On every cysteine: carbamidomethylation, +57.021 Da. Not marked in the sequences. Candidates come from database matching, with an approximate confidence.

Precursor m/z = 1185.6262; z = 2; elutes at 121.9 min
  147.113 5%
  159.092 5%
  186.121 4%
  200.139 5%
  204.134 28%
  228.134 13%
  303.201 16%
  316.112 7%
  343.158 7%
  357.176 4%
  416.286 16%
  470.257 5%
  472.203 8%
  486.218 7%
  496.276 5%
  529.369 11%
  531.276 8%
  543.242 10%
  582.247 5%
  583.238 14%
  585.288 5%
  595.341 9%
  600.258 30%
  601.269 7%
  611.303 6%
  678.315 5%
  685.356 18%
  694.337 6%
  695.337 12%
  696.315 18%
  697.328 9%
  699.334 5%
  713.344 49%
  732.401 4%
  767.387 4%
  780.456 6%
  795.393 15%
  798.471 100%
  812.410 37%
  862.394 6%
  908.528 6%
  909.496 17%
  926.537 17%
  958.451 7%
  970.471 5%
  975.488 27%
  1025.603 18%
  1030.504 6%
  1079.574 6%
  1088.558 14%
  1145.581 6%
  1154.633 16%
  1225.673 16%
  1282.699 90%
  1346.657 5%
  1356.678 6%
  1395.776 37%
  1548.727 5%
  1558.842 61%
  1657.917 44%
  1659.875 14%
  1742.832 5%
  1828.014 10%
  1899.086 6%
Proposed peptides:
1. NLDEAGIVYIGAEVQPGDILVGK (prob. 99%)
Molecular formula: C106H172N26O35
Error: -4.2 ppm
Share of listed intensity explained: 84%
Bonds covered: 19 of 22
Annotation: 147.113: y1, 186.121: y2-H2O, 200.139: a2, 204.134: y2, 228.134: b2, 303.201: y3, 316.112: int. DEA, 343.158: b3, 357.176: int. EVQ, 416.286: y4, 472.203: b4, 496.276: int. PGDIL, 529.369: y5, 543.242: b5, 582.247: b6-H2O, 583.238: b6-NH3, 595.341: int. PGDILV, 600.258: b6, 695.337: b7-H2O, 696.315: b7-NH3, 713.344: b7, 780.456: y8-H2O, 795.393: b8-NH3, 798.471: y8, 812.410: b8, 908.528: y9-H2O, 909.496: y9-NH3, 926.537: y9, 958.451: b9-NH3, 975.488: b9, 1025.603: y10, 1088.558: b10, 1145.581: b11, 1154.633: y11, 1225.673: y12, 1282.699: y13, 1395.776: y14, 1558.842: y15, 1657.917: y16, 1828.014: y18

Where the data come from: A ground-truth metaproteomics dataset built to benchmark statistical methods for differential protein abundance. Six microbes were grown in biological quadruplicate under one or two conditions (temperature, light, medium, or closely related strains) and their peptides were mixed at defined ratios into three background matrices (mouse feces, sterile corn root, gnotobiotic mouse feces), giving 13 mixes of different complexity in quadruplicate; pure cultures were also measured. Proteolysis was carried out with trypsin. Instrument: Orbitrap Exploris 480; fragmentation: HCD.